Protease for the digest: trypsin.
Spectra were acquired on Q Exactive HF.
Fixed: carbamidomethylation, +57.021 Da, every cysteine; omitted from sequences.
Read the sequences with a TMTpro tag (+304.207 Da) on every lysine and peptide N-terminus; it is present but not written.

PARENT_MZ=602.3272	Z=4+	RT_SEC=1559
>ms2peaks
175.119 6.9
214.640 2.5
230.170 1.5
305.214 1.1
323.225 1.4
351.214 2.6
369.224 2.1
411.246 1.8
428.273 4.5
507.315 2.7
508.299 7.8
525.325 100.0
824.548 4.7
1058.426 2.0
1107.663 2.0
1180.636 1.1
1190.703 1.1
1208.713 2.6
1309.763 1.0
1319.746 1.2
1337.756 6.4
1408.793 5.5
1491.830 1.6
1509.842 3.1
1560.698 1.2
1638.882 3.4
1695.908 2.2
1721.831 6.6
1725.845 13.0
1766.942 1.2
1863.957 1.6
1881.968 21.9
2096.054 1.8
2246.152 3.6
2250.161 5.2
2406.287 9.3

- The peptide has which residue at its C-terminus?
  It is arginine (R).

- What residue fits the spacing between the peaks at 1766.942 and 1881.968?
  gap=115.026; residue=aspartate (D); residue mass=115.027

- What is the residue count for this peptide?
  17 residues in total.

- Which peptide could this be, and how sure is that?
  SKPEGTEATEGADPPRR [0.99]

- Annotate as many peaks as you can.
  175.119 -> y1, 214.640 -> y3 2+, 305.214 -> whole tag, 351.214 -> internal PPR, 411.246 -> y3-NH3, 428.273 -> y3, 507.315 -> y4-H2O, 508.299 -> y4-NH3, 525.325 -> y4, 824.548 -> b2, 1107.663 -> b5, 1190.703 -> b6-H2O, 1208.713 -> b6, 1309.763 -> a7, 1319.746 -> b7-H2O, 1337.756 -> b7, 1408.793 -> b8, 1491.830 -> b9-H2O, 1509.842 -> b9, 1638.882 -> b10, 1695.908 -> b11, 1766.942 -> b12, 1863.957 -> b13-H2O, 1881.968 -> b13, 2406.287 -> precursor

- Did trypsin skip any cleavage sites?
  The missed-cleavage count is 1, with no cut after R16.

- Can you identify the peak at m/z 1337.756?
  m/z 1337.756 is due to b7, that is, the first 7 residues (SKPEGTE), charge 1+.